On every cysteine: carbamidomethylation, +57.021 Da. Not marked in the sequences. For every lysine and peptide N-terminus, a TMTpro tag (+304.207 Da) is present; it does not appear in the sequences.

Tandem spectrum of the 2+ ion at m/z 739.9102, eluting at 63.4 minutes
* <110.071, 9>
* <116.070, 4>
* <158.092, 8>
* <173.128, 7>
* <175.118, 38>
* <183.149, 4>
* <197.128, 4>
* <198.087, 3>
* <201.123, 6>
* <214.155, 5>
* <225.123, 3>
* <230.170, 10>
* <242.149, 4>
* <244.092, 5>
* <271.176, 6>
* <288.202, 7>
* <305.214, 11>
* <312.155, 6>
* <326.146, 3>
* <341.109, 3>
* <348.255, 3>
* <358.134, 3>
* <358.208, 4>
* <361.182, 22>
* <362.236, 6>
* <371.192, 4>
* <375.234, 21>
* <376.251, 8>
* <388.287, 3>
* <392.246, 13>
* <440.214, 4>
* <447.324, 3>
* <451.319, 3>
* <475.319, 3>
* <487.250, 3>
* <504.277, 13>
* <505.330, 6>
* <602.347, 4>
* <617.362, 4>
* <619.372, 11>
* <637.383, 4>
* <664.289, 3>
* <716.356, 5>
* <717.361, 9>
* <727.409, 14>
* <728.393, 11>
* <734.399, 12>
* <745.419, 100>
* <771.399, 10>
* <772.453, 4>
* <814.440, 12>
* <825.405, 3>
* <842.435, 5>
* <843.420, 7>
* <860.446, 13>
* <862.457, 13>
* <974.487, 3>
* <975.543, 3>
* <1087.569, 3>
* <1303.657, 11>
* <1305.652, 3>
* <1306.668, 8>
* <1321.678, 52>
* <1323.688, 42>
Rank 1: SLNN[Deamidated]QIESIR
Conf.: very high
Modified residues: deamidation on N4
Elemental formula: C56[13C]7H108N16[15N]2O22
Calculated monoisotopic mass: 1477.8061 Da
Precursor mass error: -0.2 ppm
Bonds covered: 9 of 9
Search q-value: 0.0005
Protein: Collagen alpha-1(II) chain (Col2a1, P28481)
Protein positions: 1261-1270
Protein's organism: Mus musculus
Measured neutral mass: 1477.806 Da
Order not fixed by the main ion series: none
Assignments: y1-NH3+ 158.092, int. SI-CO 173.128, y1+ 175.118, int. SI 201.123, int. QI-CO 214.155, int. QI 242.149, int. N[Deamidated]Q 244.092, y2-NH3+ 271.176, y2+ 288.202, whole tag 305.214, int. NN[Deamidated]Q 358.134, y3-NH3+ 358.208, int. QIE 371.192, y3+ 375.234, b1+ 392.246, y4-NH3+ 487.250, y4+ 504.277, b2+ 505.330, b3-NH3+ 602.347, y5+ 617.362, b3+ 619.372, y6-H2O+ 727.409, y6-NH3+ 728.393, b4+ 734.399, y6+ 745.419, y7-H2O+ 842.435, y7-NH3+ 843.420, y7+ 860.446, b5+ 862.457, y8+ 974.487, b6+ 975.543, y9+ 1087.569

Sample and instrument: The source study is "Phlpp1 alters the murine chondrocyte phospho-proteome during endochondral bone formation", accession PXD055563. The sample was prepared from Mus musculus. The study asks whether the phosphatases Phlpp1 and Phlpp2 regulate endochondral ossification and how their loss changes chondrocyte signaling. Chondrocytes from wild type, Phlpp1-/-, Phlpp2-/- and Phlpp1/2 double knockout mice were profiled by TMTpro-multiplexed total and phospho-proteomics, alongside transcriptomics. Sample details: material: chondrocytes; extract: total protein (unenriched); fraction: 06. Peptides were produced with trypsin as the protease. Analysis was carried out on Orbitrap Fusion Lumos.